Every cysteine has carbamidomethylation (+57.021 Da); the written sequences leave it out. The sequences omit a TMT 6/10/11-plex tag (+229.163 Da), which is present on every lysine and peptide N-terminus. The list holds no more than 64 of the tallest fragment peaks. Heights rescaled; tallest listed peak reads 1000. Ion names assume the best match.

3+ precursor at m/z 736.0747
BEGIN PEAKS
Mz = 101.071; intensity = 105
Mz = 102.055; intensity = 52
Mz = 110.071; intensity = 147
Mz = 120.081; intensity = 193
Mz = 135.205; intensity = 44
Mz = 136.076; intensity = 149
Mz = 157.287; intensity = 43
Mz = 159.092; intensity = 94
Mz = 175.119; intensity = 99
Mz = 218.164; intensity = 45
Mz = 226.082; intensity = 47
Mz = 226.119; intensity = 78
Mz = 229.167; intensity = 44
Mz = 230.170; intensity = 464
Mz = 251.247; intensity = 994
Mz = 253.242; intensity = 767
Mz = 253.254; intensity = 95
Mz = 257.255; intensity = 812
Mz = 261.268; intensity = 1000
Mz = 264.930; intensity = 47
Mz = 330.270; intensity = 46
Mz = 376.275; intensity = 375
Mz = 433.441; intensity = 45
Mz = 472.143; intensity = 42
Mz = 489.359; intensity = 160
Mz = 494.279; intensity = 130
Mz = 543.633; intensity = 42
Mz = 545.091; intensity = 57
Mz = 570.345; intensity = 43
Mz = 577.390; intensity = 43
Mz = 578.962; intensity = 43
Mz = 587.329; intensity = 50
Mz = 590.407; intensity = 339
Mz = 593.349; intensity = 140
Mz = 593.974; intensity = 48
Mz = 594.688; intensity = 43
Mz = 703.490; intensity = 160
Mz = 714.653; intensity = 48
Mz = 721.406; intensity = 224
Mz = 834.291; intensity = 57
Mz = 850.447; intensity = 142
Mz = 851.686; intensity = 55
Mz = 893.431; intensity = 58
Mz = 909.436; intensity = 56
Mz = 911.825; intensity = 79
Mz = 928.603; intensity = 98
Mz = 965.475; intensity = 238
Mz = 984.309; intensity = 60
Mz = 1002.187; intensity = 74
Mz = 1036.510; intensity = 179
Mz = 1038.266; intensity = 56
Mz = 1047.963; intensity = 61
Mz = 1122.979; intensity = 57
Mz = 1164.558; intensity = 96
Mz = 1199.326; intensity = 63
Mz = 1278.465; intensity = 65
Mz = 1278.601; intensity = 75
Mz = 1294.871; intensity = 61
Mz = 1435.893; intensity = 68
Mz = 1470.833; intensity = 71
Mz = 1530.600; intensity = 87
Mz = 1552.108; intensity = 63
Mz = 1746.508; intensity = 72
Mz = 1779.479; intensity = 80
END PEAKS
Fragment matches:
101.071	immonium Q
102.055	immonium E
136.076	immonium Y
230.170	cleaved tag
376.275	y1
489.359	y2
494.279	b2
590.407	y3
593.349	b3
703.490	y4
721.406	b4
850.447	b5
928.603	y6
965.475	b6
1036.510	b7
1164.558	b8
1278.601	b9
Best match: YTVQEN(+0.98)AQNPQLTIK (confidence 99%)
Monoisotopic mass: 2205.2047 Da
Mass error: -1.1 ppm
Share of listed intensity explained: 33%
Bond coverage: 12 of 14
From protein: Hemicentin (MGAL_10B052986, A0A8B6GHQ6)
Stretches of unproven order: Y1-T2, P10-Q11

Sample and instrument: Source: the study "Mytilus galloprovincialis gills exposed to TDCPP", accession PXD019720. The sample originates from Mytilus galloprovincialis. Protease used: trypsin. Acquisition was done on LTQ Orbitrap Elite.